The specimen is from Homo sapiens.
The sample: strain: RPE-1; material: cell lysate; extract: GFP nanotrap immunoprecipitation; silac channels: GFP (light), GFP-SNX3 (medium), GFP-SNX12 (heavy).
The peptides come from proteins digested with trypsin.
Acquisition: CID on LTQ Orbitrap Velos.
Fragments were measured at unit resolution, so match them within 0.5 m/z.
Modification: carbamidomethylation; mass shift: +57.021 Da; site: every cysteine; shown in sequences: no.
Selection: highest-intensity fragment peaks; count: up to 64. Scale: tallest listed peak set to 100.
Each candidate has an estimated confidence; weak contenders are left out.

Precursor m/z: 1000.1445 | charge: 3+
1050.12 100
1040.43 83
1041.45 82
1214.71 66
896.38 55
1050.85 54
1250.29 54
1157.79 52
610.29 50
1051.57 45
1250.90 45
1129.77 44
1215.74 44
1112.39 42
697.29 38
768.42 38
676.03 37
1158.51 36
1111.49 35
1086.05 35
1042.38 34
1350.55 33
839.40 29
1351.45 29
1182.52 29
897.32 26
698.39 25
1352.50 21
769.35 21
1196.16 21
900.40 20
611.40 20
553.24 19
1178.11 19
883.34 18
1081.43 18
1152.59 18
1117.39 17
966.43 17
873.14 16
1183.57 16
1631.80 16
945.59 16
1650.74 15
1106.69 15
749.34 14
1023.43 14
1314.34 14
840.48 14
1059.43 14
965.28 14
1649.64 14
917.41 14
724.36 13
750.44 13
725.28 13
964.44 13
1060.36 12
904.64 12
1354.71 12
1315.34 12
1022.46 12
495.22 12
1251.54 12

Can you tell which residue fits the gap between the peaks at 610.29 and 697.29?
Difference 87.00, in line with serine (S) (residue mass 87.03).

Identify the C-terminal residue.
K, lysine.

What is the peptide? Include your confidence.
EELQANGSAPAADK(+8.01)EEPAAAGSGAASPSAAEK(+8.01) (99%)

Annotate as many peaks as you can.
495.22 → y5-H2O
553.24 → b5-H2O
610.29 → y6
611.40 → y6 isotope
676.03 → y16++
697.29 → y7
724.36 → b7-H2O or y24+++
768.42 → y8
769.35 → y8 isotope
839.40 → y9
840.48 → y9 isotope
873.14 → y19++ or b17++
883.34 → b9-NH3
896.38 → y10
897.32 → y10 isotope
900.40 → b9
966.43 → y11-NH3 or y21++
1022.46 → y12-H2O
1023.43 → y12-NH3
1040.43 → y12
1050.12 → y23++
1111.49 → y13
1157.79 → y26++
1182.52 → y14
1183.57 → y14 isotope
1214.71 → y27++
1250.29 → y28++
1314.34 → y29++
1350.55 → y16
1351.45 → y16 isotope